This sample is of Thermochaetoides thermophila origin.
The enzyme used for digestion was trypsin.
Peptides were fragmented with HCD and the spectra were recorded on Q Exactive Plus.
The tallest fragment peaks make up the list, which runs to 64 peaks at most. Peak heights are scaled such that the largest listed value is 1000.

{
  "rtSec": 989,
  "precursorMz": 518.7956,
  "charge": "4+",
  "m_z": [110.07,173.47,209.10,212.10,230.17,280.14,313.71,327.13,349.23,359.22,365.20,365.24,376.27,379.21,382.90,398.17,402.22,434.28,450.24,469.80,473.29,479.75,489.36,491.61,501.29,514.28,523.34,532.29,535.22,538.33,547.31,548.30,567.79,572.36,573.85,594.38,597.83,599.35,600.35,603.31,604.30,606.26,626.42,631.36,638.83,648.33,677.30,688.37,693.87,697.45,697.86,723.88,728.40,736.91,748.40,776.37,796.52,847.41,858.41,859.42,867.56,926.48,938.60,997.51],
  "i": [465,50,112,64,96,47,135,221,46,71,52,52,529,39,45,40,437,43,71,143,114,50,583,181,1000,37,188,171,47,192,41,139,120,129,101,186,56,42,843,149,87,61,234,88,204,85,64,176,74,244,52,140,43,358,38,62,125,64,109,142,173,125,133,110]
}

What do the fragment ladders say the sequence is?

Neutral mass 2071.153 Da (precursor m/z 518.7956, 4+).

y ions in order from the C-terminus, measured from water plus a proton (19.018):
y1 376.27: +357.25 = K(+229.16)
y2 489.36: +113.09 = L/I
y3 626.42: +137.06 = H
y4 697.45: +71.03 = A
y5 796.52: +99.07 = V
y6 867.56: +71.04 = A
y7 938.60: +71.04 = A
The gap from the last y ion to the whole peptide (MH+) is 1133.56, which corresponds to a gap, left open

b ladder, read from the N-terminal end, beginning with a proton (1.007):
b2 402.22: +401.21 = a mass that would fit D + G, after taking off the terminal +229.16
b3 501.29: +99.07 = V
b4 600.35: +99.06 = V
b ion 926.48: +326.13 = perhaps Y + Y
b ion 997.51: +71.03 = A

Across the two ladders, b 997.51 to the complement of y 938.60: 137.06 = H

What the steps support is [401.21]VV[326.13]AHAAVAHLK(tmt); they leave the rest open. L = Leu or Ile.

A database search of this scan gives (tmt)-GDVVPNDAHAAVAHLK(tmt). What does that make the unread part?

The gap of 401.21 is (tmt)-GD, calculated 401.211.
The gap of 326.13 is PND, calculated 326.123.
The peptide's calculated mass is 2071.158 Da.

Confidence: 99%
Annotation: {"b(3)": 501.29, "b(4)": 600.35, "y(2)": 489.36, "y(1)": 376.27, "imm H": 110.07, "b(2)": 402.22, "y(12)++": 736.91, "y(4)": 697.45, "y(3)": 626.42, "int. PND": 327.13, "b(11)++": 638.83, "y(8)++": 538.33, "y(12)+++": 491.61, "y(6)": 867.56, "b(10)++": 603.31, "y(7)++": 469.80, "b(13)++": 723.88, "y(3)++": 313.71, "y(7)": 938.60, "a(4)": 572.36, "y(5)": 796.52, "b(7)": 926.48, "b(9)++": 567.79, "a(3)": 473.29, "int. AH": 209.10, "b(8)": 997.51, "y(9)++": 573.85, "intact tag": 230.17, "y(10)++": 631.36, "y(8)+++": 359.22, "int. PN": 212.10, "int. PNDAHA": 606.26, "int. AHA": 280.14, "int. PNDAH": 535.22, "y(4)++": 349.23, "y(9)+++": 382.90, "y(6)++": 434.28, "y(12)-NH3++": 728.40, "int. PNDA": 398.17, "int. HAAV": 379.21}